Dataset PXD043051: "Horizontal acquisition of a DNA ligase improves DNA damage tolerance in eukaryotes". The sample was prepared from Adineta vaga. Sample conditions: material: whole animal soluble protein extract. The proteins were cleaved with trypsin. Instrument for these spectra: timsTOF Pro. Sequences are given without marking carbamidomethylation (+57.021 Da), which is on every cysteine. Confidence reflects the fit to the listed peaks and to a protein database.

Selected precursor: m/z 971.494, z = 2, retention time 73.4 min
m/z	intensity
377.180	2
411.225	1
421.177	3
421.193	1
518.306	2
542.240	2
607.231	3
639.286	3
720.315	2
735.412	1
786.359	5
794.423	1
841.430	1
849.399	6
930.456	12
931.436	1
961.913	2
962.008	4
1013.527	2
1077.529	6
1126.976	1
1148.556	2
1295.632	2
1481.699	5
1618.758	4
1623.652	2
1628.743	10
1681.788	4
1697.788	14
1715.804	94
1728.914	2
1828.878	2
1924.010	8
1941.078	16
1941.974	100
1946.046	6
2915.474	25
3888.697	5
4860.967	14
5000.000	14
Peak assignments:
* 377.180 = y3
* 518.306 = b5
* 607.231 = y5
* 639.286 = int PHGEFA
* 720.315 = y6
* 794.423 = b7
* 849.399 = y15-H2O++
* 930.456 = y8
* 1077.529 = y9
* 1148.556 = y10
* 1295.632 = y11
* 1481.699 = y13
* 1618.758 = y14
* 1697.788 = y15-H2O
* 1715.804 = y15
* 1828.878 = y16
* 1941.974 = precursor
Peptide call: IIPHGEFAFPIIDDSDR (very strong)
PTMs: none; Calculated monoisotopic mass: 1940.9632 Da; Explained intensity: 67%; Backbone bonds with an ion: 12 of 16; Order taken from the database: P10-I11, S15-R17